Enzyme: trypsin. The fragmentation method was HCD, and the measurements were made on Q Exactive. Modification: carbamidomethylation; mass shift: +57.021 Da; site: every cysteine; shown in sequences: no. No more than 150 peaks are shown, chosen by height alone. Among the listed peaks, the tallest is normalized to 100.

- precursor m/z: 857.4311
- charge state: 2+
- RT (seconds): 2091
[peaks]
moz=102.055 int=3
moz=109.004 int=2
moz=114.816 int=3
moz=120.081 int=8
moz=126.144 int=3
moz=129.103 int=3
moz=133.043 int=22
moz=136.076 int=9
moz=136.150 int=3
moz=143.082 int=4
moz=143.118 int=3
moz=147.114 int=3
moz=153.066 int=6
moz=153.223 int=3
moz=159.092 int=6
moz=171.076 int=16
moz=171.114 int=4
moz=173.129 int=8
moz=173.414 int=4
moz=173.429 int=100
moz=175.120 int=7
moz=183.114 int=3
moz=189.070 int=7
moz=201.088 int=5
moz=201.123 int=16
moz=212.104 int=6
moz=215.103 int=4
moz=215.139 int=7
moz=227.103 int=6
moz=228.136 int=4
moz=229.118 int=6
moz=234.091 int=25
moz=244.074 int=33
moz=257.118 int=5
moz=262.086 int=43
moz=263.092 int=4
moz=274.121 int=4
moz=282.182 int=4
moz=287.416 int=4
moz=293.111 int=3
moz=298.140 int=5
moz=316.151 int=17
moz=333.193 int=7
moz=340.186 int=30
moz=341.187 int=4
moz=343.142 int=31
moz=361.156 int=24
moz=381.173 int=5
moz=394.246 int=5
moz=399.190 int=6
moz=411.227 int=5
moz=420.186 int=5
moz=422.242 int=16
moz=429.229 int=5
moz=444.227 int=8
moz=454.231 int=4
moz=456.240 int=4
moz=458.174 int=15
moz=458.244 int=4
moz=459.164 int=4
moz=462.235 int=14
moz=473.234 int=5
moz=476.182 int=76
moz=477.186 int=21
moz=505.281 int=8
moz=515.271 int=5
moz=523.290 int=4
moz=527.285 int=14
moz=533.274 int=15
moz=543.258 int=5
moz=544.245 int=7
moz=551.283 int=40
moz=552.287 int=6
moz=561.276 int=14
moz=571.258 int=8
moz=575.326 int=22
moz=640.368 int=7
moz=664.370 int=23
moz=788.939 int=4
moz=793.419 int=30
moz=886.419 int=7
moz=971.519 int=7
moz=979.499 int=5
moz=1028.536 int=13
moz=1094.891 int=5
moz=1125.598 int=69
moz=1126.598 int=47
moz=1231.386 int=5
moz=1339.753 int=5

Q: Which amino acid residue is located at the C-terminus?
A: Lysine (K).

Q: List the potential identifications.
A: CTVDLPGGPLEIEWK, 0.99

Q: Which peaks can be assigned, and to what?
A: 476.182 = b4, 1125.598 = y10, 1126.598 = y10 iso1, 262.086 = b2, 551.283 = internal-PGGPLE, 244.074 = b2-H2O, 343.142 = b3-H2O, 340.186 = internal-PLE, 234.091 = a2, 361.156 = b3, 133.043 = a1, 575.326 = y4, 477.186 = b4 iso1, 316.151 = internal-TVD, 422.242 = internal-PGGPL, 201.123 = internal-TV, 458.174 = b4-H2O, 462.235 = y3, 1028.536 = y9, 444.227 = y3-H2O, 173.129 = internal-TV-CO, 571.258 = b5-H2O, 971.519 = y8, 333.193 = y2, 552.287 = internal-PGGPLE iso1, 229.118 = internal-DL, 212.104 = internal-PGG, 159.092 = imm. W, 298.140 = internal-TVD-H2O, 341.187 = internal-PLE iso1, 215.103 = internal-VD, 263.092 = b2 iso1, 147.114 = y1, 183.114 = internal-TV-H2O, 129.103 = y1-H2O, 102.055 = imm. E

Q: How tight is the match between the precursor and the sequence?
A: The theoretical m/z is 857.4295, which gives an error of +1.9 ppm.